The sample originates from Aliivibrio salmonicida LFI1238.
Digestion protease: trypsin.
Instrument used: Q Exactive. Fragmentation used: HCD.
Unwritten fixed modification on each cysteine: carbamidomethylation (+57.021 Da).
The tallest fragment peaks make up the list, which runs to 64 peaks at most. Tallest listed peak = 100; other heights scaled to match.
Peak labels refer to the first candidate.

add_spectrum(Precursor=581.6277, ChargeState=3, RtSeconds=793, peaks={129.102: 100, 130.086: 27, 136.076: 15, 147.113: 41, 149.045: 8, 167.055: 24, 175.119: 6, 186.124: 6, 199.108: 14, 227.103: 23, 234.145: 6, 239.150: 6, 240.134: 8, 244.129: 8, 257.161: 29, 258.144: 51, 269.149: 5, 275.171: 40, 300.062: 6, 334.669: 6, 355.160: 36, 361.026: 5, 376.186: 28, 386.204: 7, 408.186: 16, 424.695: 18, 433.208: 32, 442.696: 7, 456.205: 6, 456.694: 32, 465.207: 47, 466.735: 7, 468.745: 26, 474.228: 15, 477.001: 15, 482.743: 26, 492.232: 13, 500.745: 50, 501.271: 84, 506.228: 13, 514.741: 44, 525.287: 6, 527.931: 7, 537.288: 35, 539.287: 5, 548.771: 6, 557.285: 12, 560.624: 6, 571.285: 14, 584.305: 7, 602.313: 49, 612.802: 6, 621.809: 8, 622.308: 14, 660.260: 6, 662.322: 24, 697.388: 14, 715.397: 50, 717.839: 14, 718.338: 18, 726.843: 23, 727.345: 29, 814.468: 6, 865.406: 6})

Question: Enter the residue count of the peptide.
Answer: It has 14 residues.

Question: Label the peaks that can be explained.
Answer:
y1: 147.113
y2: 275.171
y4: 501.271
y5: 602.313
y6: 715.397
y7: 814.468
b4: 537.288
b4++: 269.149
b5++: 334.669
b6++: 408.186
b7++: 465.207
b8++: 514.741
b9++: 571.285
b10++: 621.809
y1-H2O: 129.102
y1-NH3: 130.086
y2-H2O: 257.161
y2-NH3: 258.144
y3-H2O: 386.204
y5-H2O: 584.305
y6-H2O: 697.388
b7-CH4SO: 865.406
b7-H2O++: 456.205
b7-NH3++: 456.694
b8-NH3++: 506.228
b10-H2O++: 612.802
internal TP: 199.108
internal PE: 227.103
internal PEQ: 355.160

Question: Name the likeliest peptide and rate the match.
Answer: KRHDMM[Oxidation]NVLTPEQK
Match confidence: fairly high
Lower-ranked matches: KRHDM[Oxidation]MNVLTPEQK - very low

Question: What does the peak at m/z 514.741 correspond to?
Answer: Assignment for m/z 514.741: b8++, i.e. the first 8 residues (KRHDMMNV), charge 2+.